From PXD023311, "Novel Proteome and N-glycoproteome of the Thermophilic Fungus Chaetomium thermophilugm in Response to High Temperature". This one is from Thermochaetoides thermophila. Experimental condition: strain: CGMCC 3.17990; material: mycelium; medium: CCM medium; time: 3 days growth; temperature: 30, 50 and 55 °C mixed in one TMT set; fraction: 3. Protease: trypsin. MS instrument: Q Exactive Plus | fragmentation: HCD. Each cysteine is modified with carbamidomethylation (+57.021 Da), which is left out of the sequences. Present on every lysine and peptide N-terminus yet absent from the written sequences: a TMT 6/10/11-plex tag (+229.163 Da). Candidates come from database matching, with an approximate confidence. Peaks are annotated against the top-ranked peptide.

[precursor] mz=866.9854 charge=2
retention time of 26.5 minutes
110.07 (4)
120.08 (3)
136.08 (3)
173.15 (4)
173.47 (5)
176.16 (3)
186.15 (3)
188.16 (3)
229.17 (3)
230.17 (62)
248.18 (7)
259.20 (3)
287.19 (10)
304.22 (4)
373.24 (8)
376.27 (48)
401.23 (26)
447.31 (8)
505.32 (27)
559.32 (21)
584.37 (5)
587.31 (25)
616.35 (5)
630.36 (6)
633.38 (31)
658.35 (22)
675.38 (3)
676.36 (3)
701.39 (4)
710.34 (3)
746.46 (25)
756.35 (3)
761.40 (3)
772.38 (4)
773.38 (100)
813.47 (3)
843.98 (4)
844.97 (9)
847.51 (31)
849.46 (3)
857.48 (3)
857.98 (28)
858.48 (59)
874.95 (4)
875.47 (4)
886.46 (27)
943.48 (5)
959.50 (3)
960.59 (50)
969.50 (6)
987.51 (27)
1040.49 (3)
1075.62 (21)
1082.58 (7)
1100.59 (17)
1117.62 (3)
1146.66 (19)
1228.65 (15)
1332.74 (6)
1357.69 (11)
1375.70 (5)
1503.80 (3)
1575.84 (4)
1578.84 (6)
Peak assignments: y1 +K (376.27), y2 +E (505.32), y3 +Q (633.38), y4 +L (746.46), y5 +T (847.51), y6 +L (960.59), y7 +D (1075.62), y8 +A (1146.66), y9 +W (1332.74), b1 +G (287.19), b2 +N (401.23), b3 +W (587.31), b4 +A (658.35), b5 +D (773.38), b6 +L (886.46), b7 +T (987.51), b8 +L (1100.59), b9 +Q (1228.65), b10 +E (1357.69), y3-NH3 (616.35), b5-NH3 (756.35), b7-H2O (969.50), b8-H2O (1082.58), a1 (259.20), a2 (373.24), a3 (559.32), a4 (630.36), prec-H2O(2+) (857.98), prec-NH3(2+) (858.48), whole tag (230.17)
Possible identities:
* GNWADLTLQEK | very strong
Elemental formula: C72[13C]8H127N17[15N]2O23; Precursor error: +0.1 ppm; Matched intensity: 85%; Cleavages seen: 10 of 10; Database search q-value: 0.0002; Protein: Cytochrome c oxidase polypeptide V (CTHT_0001220, G0RZ05); Residues: 61-71; Protein's organism: Chaetomium thermophilum; Precursor neutral mass: 1731.956 Da; Residues whose order the peaks leave open: none